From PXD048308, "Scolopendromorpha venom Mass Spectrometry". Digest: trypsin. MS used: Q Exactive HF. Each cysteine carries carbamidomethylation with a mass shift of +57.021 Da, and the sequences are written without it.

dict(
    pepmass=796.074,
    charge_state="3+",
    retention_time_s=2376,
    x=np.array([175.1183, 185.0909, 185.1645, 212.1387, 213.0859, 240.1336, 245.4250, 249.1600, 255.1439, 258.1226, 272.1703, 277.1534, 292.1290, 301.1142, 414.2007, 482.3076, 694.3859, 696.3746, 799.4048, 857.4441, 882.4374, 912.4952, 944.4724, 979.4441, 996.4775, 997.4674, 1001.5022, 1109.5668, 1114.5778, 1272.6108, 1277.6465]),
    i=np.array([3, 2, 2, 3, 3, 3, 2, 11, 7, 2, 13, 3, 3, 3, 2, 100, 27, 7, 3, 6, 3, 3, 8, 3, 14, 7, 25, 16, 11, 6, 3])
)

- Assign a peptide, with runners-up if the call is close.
  KYQYLGENIYIGSYPDPIPR (0.99)

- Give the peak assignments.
  y1 = 175.1183, int PD-CO = 185.0909, int PD = 213.0859, int YL-CO = 249.1600, y2-NH3 = 255.1439, y2 = 272.1703, int YL = 277.1534, int YQ = 292.1290, int GEN = 301.1142, y4 = 482.3076, y6 = 694.3859, b5 = 696.3746, y7 = 857.4441, b7 = 882.4374, y8 = 944.4724, b8-NH3 = 979.4441, b8 = 996.4775, y9 = 1001.5022, b9 = 1109.5668, y10 = 1114.5778, b10 = 1272.6108, y11 = 1277.6465

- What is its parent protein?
  Cysteine-rich venom protein (A0A646QI21, Hemiscolopendra marginata), residues 98 to 117 (not unique: other genes encoding it, 4).